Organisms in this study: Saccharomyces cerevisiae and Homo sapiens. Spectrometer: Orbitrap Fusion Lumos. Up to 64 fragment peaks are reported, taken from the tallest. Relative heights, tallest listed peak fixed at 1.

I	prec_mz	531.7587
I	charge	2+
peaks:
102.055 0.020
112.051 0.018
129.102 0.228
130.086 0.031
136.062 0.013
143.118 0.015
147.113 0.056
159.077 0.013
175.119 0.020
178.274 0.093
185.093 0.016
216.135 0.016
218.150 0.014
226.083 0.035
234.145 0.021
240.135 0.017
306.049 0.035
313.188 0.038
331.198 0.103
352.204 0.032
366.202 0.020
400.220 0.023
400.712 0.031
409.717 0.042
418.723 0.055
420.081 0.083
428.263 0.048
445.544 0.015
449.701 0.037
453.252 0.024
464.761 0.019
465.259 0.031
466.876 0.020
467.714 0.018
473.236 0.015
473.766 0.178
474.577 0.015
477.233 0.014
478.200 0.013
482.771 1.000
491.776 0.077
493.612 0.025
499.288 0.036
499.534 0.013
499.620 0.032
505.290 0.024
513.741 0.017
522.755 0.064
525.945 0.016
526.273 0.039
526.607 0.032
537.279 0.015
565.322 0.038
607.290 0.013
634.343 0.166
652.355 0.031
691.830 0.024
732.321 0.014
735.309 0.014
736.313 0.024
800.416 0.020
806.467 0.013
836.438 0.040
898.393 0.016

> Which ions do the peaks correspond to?
y1 +K	147.113
y2 +S	234.145
y3 +P	331.198
b2 +SA	159.077
b4 +IR	428.263
b5 +H	565.322
b6 +S(ph)	732.321
y1-H2O	129.102
y1-NH3	130.086
y2-H2O	216.135
y3-H2O	313.188
y4-H3PO4	400.220
y5-H3PO4	537.279
y7-H3PO4	806.467
b6-H3PO4	634.343
b7-H3PO4(2+)	366.202
b8-H2O	898.393
b8-H3PO4(2+)	409.717
b8-H2O(2+)	449.701
precursor-H3PO4(2+)	482.771
precursor-H2O(2+)	522.755
internal-PS	185.093

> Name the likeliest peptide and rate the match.
SAIRHS(ph)PSK
Match probability: 99%
Other contenders: none close

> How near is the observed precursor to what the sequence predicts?
The theoretical value, m/z 531.7582, yields a relative error of +0.9 ppm.

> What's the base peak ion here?
That's precursor-H3PO4(2+) at m/z 482.771, in other words the whole peptide after loss of phosphoric acid.